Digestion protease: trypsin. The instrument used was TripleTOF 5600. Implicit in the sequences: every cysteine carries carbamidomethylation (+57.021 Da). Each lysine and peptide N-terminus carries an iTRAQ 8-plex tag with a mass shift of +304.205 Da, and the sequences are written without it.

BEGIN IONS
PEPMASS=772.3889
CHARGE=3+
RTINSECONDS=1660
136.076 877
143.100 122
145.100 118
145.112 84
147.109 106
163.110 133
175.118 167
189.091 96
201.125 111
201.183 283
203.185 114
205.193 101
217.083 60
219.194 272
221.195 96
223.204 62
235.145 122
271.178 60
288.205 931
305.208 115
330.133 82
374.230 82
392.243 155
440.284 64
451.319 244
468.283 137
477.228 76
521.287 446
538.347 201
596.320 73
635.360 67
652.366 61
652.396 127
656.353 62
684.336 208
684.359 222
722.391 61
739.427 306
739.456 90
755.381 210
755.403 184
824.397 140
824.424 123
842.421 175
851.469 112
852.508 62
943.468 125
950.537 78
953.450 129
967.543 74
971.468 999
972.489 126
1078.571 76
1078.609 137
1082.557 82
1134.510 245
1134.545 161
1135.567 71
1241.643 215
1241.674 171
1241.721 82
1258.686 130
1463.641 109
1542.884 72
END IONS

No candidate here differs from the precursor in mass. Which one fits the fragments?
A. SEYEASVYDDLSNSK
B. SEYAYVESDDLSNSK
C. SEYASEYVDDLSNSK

C
Matched b and y ions per candidate: 12 for A, 12 for B and 15 for C.

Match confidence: almost certain, 99%
Interpreted peaks: 136.08 (immonium Y), 201.13 (int LS), 217.08 (int SE), 392.24 (b1), 451.32 (y1), 521.29 (b2), 538.35 (y2), 635.36 (y3-NH3), 652.40 (y3), 656.35 (a3), 684.36 (b3), 722.39 (y4-NH3), 739.43 (y4), 755.38 (b4), 824.40 (b5-H2O), 842.42 (b5), 852.51 (y5), 943.47 (a6), 953.45 (b6-H2O), 967.54 (y6), 971.47 (b6), 1082.56 (y7), 1134.51 (b7), 1463.64 (b10)